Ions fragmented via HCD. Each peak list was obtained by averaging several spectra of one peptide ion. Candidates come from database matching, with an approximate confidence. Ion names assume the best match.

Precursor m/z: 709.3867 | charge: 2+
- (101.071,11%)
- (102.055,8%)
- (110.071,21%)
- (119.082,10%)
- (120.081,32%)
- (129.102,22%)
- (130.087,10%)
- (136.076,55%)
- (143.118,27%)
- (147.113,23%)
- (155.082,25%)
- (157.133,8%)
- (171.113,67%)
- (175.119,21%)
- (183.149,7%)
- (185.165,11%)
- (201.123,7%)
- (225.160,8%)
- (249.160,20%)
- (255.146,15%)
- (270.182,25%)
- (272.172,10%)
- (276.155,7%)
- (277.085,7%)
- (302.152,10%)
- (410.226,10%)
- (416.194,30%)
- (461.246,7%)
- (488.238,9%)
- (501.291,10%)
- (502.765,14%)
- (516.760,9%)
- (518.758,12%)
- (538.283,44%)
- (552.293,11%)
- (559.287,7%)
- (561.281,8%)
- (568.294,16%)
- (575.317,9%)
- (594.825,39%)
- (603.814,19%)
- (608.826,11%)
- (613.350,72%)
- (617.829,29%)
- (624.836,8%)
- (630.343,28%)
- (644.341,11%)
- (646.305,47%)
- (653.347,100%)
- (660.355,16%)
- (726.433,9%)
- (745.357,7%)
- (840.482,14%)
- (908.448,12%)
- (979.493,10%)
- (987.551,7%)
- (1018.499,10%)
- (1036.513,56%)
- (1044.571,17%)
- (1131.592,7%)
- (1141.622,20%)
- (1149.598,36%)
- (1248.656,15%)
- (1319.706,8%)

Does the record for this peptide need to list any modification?
No modifications to list.

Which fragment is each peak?
120.081 imm. F | 136.076 imm. Y | 175.119 y1+ | 249.160 a2+ | 255.146 y2-NH3+ | 272.172 y2+ | 302.152 int PGF | 416.194 int PGFN | 613.350 y5+ | 726.433 y6+ | 840.482 y7+ | 987.551 y8+ | 1044.571 y9+ | 1141.622 y10+

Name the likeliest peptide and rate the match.
YLPGFNIPMLPR - 99%

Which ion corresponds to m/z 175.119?
The peak at m/z 175.119 is the ion y1+, which here means the last residue (R), charge 1+.

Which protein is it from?
Exoribonuclease 2 (rnb, P30850), residues 253 to 264.

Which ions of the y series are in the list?
y1, y2, y5, y6, y7, y8, y9 and y10.